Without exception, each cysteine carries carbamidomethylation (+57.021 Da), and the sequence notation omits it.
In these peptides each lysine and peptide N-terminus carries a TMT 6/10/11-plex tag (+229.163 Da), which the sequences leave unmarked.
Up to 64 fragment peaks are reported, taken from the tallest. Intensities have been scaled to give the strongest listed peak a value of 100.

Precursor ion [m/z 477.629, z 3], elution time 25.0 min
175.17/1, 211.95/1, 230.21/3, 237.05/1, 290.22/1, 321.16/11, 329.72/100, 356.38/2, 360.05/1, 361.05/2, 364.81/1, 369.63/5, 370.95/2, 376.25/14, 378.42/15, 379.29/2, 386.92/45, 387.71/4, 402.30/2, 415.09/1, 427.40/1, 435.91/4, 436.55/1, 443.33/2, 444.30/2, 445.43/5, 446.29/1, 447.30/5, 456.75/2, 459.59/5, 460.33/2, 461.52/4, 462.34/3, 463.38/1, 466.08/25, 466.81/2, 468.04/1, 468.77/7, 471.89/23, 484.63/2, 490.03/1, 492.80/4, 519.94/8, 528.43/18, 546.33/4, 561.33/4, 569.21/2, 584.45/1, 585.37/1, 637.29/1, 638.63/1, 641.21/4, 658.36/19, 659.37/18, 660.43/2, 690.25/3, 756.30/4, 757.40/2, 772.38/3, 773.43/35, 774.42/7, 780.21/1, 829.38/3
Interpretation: TRDGLSVPK - less likely, 35%; another sequence or form - more likely than not, 65%
Precursor neutral mass: 1429.865 Da
What each peak is: 386.92: y5++ or b5++; 471.89: parent-H2O+++; 528.43: b8++; 376.25: y1; 321.16: b4-H2O++ or y4-H2O++; 829.38: y6

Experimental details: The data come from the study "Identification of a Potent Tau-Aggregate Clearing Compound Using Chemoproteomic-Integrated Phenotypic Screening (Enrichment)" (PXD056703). The sample was prepared from Homo sapiens. The sample: strain: SH-SY5Y; material: cell lysate; extract: streptavidin enrichment of probe-labelled proteins. Protease: trypsin. Spectra from Orbitrap Fusion Lumos, fragmentation method CID. Expect fragment mass errors of up to 0.5 m/z.